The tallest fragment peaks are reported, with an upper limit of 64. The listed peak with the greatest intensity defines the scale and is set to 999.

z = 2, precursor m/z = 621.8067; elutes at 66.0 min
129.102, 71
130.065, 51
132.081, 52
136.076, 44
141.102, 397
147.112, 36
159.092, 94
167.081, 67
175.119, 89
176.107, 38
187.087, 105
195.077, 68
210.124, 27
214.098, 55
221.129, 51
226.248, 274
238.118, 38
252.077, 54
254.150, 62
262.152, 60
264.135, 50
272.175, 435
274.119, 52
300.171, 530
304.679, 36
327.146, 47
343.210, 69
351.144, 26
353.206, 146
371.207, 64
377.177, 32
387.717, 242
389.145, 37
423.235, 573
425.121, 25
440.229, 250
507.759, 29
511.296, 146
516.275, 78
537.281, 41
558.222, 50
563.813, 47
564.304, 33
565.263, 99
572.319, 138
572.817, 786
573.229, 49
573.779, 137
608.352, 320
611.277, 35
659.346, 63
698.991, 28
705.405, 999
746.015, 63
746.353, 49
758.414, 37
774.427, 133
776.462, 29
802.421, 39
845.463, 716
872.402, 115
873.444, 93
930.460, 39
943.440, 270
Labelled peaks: 159.092 [W immonium] | 175.119 [y1] | 272.175 [y2] | 300.171 [b2] | 304.679 [y6^2+] | 343.210 [y3] | 353.206 [y7^2+] | 371.207 [b3] | 387.717 [y8-98^2+] | 423.235 [y9-98^2+] | 425.121 [internal-WAS[Phospho]] | 440.229 [b4-98] | 511.296 [y5] | 516.275 [y10-98^2+] | 537.281 [b5-98] | 565.263 [y10^2+] | 572.817 [prec-98^2+] | 608.352 [y6] | 705.405 [y7] | 774.427 [y8-98] | 802.421 [b8-98] | 845.463 [y9-98] | 872.402 [y8] | 943.440 [y9]
Hits:
* LWAS[Phospho]PPPAAPR - high
Mods: phosphorylation on S4; Calculated mass: 1241.5958 Da; Mass error: +2.4 ppm; Intensity explained: 70%; Bonds covered: 9 of 10; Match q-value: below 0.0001; Measured neutral mass: 1241.599 Da

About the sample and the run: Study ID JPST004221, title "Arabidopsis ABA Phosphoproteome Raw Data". Species of origin: Arabidopsis thaliana. The sample: strain: Col-0; genotype: wild type; material: shoot; treatment: abscisic acid (ABA); dose: 50 µM; time: 90 min; extract: phosphopeptide enrichment (HAMMOC). Proteolysis: trypsin. MS instrument: Q Exactive | fragmentation: HCD.